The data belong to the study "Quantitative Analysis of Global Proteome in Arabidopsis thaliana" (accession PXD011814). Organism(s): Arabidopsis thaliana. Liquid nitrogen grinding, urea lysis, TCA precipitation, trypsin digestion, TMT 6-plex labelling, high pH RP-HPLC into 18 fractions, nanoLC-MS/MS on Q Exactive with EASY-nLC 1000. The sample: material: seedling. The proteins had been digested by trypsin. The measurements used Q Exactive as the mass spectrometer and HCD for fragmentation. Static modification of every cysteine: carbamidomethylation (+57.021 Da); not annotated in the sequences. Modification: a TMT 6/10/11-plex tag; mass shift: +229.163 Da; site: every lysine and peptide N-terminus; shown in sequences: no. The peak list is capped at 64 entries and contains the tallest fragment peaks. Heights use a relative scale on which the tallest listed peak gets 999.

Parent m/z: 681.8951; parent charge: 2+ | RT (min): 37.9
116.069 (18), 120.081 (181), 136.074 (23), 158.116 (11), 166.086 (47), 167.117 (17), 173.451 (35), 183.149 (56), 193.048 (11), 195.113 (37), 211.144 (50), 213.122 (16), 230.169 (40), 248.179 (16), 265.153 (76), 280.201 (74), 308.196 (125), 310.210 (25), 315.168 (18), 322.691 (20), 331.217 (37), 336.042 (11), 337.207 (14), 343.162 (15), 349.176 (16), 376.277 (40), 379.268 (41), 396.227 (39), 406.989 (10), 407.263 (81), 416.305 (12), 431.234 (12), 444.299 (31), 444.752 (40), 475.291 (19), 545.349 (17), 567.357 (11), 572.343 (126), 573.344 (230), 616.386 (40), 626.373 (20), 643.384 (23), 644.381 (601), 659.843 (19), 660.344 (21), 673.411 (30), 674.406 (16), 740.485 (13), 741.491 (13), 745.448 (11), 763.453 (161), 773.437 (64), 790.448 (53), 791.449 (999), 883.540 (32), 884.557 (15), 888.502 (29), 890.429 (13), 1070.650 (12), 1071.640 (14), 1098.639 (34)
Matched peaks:
166.086	y1 +F
265.153	y2 +V
475.291	y4 +PI
572.343	y5 +P
790.448	y7 +AF
331.217	b1 +T
444.299	b2 +I
573.344	b3 +E
644.381	b4 +A
791.449	b5 +F
888.502	b6 +P
1098.639	b8 +PI
626.373	b4-H2O
773.437	b5-H2O
416.305	a2
545.349	a3
616.386	a4
763.453	a5
167.117	internal-PP-CO
183.149	internal-PI-CO
195.113	internal-PP
211.144	internal-PI
308.196	internal-PPI
310.210	internal-PIV
407.263	internal-PPIV
120.081	imm. F
230.169	intact tag
Match: TIEAFPPIVF
ID confidence: 0.99
Close rivals: nothing close
Molecular formula: C65[13C]4H104N11[15N]O16; Theoretical neutral mass: 1361.7798 Da; Backbone bonds with an ion: 8 of 9; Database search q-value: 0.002; Residues whose order the peaks leave open: P7-I8